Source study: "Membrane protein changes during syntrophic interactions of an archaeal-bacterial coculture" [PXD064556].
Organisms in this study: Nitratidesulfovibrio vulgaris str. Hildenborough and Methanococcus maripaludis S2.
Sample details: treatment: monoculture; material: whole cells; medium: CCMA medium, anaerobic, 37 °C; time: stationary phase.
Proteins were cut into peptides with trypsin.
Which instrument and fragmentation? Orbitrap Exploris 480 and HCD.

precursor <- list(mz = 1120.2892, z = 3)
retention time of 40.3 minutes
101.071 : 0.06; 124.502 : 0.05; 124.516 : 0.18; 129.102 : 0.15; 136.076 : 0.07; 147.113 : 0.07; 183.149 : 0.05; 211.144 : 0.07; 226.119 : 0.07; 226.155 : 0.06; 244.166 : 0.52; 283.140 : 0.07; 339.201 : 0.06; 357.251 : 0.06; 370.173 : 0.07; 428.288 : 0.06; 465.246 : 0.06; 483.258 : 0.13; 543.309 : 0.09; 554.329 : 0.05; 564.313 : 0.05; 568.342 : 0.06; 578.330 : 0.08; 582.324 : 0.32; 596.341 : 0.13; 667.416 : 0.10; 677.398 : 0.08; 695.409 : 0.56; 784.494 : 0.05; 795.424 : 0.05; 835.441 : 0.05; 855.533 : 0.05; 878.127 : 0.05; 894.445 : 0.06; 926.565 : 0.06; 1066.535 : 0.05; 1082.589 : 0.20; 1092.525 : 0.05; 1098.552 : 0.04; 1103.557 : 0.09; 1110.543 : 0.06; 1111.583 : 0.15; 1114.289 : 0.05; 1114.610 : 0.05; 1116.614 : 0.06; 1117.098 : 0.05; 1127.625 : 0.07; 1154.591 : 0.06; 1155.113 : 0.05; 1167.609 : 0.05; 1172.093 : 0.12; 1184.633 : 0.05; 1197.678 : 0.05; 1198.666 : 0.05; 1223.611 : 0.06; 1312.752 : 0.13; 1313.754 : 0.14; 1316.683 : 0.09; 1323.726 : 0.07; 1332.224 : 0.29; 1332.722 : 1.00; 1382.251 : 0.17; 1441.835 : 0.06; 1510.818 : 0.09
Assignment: IPQGSLVPTAYGYQ(deam)ISEIKGETVAAGISVAIPK
Estimated confidence: favoured, 65%
Alternative assignments: none of these (outside chance, 35%)
Peak labels: 147.113 y1 | 244.166 y2 | 357.251 y3 | 428.288 y4 | 784.494 y8 | 855.533 y9 | 926.565 y10 | 1312.752 y14 | 1116.614 y22²⁺ | 1332.722 y26²⁺ | 1382.251 y27²⁺ | 1510.818 y30²⁺ | 1082.589 y32³⁺ | 211.144 b2 | 339.201 b3 | 483.258 b5 | 596.341 b6 | 695.409 b7 | 1127.625 b11 | 1184.633 b12 | 1167.609 b22²⁺ | 1316.683 b26²⁺ | 129.102 y1-H2O | 226.155 y2-H2O | 465.246 b5-H2O | 578.330 b6-H2O | 677.398 b7-H2O | 183.149 a2 | 667.416 a7 | 1114.610 p-NH3³⁺ | 226.119 int. PQ | 283.140 int. PQG | 370.173 int. PQGS | 582.324 int. PQGSLV | 101.071 immonium Q | 136.076 immonium Y | 1313.754 y14 iso1